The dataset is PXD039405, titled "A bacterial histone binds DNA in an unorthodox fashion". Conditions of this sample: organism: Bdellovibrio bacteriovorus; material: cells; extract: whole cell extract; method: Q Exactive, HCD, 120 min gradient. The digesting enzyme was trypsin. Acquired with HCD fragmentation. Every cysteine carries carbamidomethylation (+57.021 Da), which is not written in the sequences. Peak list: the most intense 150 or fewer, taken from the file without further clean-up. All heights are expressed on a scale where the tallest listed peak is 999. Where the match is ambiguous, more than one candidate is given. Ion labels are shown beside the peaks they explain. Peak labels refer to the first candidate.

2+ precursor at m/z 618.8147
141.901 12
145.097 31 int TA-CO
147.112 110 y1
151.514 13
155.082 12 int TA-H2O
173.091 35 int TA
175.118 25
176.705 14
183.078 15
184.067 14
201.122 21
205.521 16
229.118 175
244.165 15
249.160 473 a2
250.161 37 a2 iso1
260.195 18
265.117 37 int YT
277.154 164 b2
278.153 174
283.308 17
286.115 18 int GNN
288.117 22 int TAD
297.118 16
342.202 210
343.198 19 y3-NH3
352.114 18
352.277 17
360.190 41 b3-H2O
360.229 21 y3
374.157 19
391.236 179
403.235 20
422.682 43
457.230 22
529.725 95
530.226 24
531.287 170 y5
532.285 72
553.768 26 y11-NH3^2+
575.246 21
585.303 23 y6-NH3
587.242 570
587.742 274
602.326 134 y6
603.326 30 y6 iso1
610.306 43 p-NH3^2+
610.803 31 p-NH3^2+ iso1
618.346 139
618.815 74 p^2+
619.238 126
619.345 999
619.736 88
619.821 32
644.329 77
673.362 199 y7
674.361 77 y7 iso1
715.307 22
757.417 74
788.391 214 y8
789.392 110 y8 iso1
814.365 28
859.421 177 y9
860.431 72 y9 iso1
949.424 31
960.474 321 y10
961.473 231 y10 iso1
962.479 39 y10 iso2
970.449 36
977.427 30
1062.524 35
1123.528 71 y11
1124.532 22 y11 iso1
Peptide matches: {"IYTADAAGNNVK": "99%"}
Modifications: none
Monoisotopic mass: 1235.6146 Da
Precursor error: +0.2 ppm
Intensity explained: 44%
Bond coverage: 9 of 11
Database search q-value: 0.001
Protein: Tol-Pal system protein TolB (tolB, Q6MRB2)
Cleavage: one end was not made by the enzyme
Order not fixed by the main ion series: G8-N9, N10-V11